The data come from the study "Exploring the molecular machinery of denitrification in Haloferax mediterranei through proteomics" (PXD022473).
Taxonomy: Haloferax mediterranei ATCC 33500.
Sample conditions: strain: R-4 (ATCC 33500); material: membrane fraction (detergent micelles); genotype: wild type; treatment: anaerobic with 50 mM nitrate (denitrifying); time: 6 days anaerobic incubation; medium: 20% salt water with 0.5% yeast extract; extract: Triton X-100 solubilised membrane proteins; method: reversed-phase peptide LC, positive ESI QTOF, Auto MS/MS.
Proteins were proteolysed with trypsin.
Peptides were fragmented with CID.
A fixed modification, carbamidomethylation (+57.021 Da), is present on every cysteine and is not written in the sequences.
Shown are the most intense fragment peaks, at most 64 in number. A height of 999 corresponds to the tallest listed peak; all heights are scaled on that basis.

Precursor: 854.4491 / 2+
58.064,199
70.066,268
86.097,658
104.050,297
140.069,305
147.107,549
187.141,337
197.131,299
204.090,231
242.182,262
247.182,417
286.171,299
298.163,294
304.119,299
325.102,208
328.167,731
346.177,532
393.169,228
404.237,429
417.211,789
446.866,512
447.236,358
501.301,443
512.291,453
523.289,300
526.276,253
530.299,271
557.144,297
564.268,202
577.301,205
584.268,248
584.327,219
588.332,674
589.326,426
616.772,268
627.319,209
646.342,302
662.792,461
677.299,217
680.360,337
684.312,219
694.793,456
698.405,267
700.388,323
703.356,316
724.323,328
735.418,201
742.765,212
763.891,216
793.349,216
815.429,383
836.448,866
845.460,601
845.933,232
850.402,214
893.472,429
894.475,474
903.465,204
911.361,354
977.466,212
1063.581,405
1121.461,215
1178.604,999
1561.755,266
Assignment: LTMAIDGLGTFSPGTVK
Match confidence: secure, 99%
Modified residues: none | Backbone bonds with an ion: 8 of 16 | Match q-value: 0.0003 | Source protein: Saccharopine dehydrogenase (HFX_6053, I3RAC0) | Residues: 151-167 | Protein's organism: Haloferax mediterranei
Annotation:
y12	1178.604
y8	836.448
b4	417.211
b3-H2O	328.167
y6	588.332
Imm-L/I	86.097
prec-H2O²⁺	845.460
b3	346.177
y9 M+1	894.475
b5-H2O	512.291
y5	501.301
y9	893.472
y11	1063.581
b8	815.429
y9²⁺	447.236
a2	187.141
y13²⁺	646.342
y11-H2O²⁺	523.289
b2-H2O	197.131
Imm-M	104.050
b5	530.299
Imm-P	70.066
prec-NH3²⁺	845.933
b6-H2O	627.319